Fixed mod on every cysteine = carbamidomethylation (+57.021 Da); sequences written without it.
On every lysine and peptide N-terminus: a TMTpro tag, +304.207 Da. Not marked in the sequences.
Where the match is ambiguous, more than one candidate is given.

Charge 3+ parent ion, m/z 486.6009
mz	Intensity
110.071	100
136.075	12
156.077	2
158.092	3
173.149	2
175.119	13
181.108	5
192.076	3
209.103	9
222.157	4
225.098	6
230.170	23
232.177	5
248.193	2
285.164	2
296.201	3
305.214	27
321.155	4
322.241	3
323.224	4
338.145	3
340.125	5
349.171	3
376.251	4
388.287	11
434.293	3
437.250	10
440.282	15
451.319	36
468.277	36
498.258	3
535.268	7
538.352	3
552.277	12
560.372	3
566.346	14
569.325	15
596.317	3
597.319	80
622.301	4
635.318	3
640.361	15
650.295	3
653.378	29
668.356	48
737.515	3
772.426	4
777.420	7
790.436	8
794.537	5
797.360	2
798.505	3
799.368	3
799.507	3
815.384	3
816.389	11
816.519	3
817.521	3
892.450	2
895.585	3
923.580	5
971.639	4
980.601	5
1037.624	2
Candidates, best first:
  YEAHSDK (99%)
Mods: only the fixed ones; Theoretical neutral mass: 1456.7807 Da; Backbone bonds with an ion: 6 of 6; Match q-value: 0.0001; Taxon: Mus musculus; Order taken from the database: none
Fragment annotation:
110.071,imm. H
136.075,imm. Y
181.108,int. AH-CO
209.103,int. AH
225.098,int. HS
305.214,tag ion
338.145,int. EAH
340.125,int. HSD
434.293,y1-NH3
440.282,a1
451.319,y1
468.277,b1
566.346,y2
569.325,a2
597.319,b2
640.361,a3
653.378,y3
668.356,b3
772.426,y4-H2O
790.436,y4
892.450,b5

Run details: Source species: Mus musculus. Sample conditions: material: chondrocytes; extract: total protein (unenriched); fraction: 10. Proteins were subjected to digestion with trypsin. Data acquired on Orbitrap Fusion Lumos.